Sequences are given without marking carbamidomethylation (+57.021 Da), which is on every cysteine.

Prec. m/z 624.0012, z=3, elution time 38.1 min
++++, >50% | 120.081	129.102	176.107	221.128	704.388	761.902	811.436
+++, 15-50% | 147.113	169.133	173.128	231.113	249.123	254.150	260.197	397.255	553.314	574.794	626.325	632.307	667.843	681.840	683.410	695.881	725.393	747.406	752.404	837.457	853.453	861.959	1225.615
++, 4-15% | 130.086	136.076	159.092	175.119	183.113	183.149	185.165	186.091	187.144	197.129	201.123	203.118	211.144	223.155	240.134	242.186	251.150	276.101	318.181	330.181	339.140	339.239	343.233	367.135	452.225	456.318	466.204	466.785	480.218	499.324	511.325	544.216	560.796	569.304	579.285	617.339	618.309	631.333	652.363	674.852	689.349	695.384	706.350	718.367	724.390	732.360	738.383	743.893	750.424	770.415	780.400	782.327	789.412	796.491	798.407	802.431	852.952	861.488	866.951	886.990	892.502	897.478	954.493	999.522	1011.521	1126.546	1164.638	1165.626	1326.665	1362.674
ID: FTVDSRPLTQVGGDHIK - 0.99
Elemental formula: C82H132N24O26
Backbone bonds with an ion: 13 of 16
Species: Homo sapiens
Measured neutral mass: 1868.982 Da
Peaks accounted for: 147.113 y1, 260.197 y2, 397.255 y3, 569.304 y5, 626.325 y6, 725.393 y7, 853.453 y8, 954.493 y9, 1164.638 y11, 704.388 y13++, 761.902 y14++, 811.436 y15++, 861.959 y16++, 249.123 b2, 706.350 b6, 129.102 y1-H2O, 130.086 y1-NH3, 242.186 y2-H2O, 652.363 y12-NH3++, 695.384 y13-H2O++, 695.881 y13-NH3++, 802.431 y15-H2O++, 852.952 y16-H2O++, 231.113 b2-H2O, 330.181 b3-H2O, 999.522 b9-H2O, 221.128 a2, 173.128 TV-CO internal, 183.113 TV-H2O internal, 183.149 PL-CO internal, 201.123 TV internal, 211.144 PL internal, 223.155 HI-CO internal, 251.150 HI internal, 367.135 GGDH internal, 120.081 immonium F

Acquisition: The analysed material came from Homo sapiens. Sample details: clinical group: histologically normal; time: fetal; material: testis; extract: basic reversed-phase peptide fractionation; method: basic reversed-phase fractionation, LTQ Orbitrap Elite; fraction: 19. Dissociation method: HCD.